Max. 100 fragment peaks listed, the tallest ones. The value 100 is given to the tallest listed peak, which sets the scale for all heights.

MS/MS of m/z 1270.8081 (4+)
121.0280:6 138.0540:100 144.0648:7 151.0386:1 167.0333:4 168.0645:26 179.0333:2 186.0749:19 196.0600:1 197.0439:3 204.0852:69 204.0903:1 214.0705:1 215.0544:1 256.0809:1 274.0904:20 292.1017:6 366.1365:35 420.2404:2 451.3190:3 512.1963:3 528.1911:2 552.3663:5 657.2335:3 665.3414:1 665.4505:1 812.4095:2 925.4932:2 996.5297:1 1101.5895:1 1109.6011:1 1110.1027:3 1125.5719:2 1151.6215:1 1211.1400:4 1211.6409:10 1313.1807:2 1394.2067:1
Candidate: (+304.21)-DASSFLAEWQNITK(+304.21) carrying about 2862 Da of N-glycan of unsettled composition (good)
Precursor neutral mass: 5079.203 Da
Explained peaks: HexNAc fragment oxonium (138.05), HexNAc fragment oxonium (144.06), HexNAc-2H2O oxonium (168.06), HexNAc-H2O oxonium (186.07), HexNAc oxonium (204.09), NeuAc-H2O oxonium (274.09), NeuAc oxonium (292.10), HexHexNAc oxonium (366.14), b1+ (420.24), y1+ (451.32), HexHexNAcFuc oxonium (512.20), Hex2HexNAc oxonium (528.19), y2+ (552.37), HexHexNAcNeuAc oxonium (657.23), b4+ (665.34), y3+ (665.45), b5+ (812.41), b6+ (925.49), b7+ (996.53), Y0++ (1109.60), Y0++ isotope (1110.10), b8+ (1125.57), Y1++ (1211.14), Y1++ isotope (1211.64)

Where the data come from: Organism: Homo sapiens. Conditions of this sample: method: TMTpro 18-plex, Orbitrap HCD MS2. Digestion of the proteins employed trypsin. The peptide ions were fragmented by HCD.